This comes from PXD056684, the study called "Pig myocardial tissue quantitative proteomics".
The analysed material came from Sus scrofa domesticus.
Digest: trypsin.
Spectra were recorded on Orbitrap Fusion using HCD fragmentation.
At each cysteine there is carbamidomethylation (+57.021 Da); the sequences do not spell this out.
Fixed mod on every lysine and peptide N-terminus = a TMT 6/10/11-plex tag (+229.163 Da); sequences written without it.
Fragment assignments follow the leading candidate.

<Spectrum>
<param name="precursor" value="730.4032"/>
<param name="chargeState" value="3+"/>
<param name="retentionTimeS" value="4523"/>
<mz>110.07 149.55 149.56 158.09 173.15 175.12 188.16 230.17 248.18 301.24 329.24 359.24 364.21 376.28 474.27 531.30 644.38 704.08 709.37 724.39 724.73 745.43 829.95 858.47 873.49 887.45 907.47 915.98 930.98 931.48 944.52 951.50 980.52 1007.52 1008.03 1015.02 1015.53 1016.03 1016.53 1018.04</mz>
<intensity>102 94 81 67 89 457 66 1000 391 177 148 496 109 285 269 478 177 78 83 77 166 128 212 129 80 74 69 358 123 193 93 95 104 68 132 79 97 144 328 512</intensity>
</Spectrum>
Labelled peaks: y(1) 175.12; y(3) 359.24; y(4) 474.27; y(13)++ 829.95; y(15)++ 930.98; b(1) 329.24; b(3) 531.30; b(4) 644.38; b(5) 745.43; b(6) 873.49; b(7) 944.52; b(12)++ 858.47; b(13)++ 915.98; b(14)++ 951.50; y(1)-NH3 158.09; b(13)-NH3++ 907.47; a(1) 301.24; precursor-H2O+++ 724.39; precursor-NH3+++ 724.73; tag ion 230.17; y(15)++ M+1 931.48
Interpretation: VSDLTQAANKNN(deam)DALR
Confidence: likely, 70%
Other contenders: VSDLTQAAN(deam)KNNDALR, unlikely, 10%; VSDLTQAANKN(deam)NDALR, unlikely, 10%
These differ only in where the modification sits.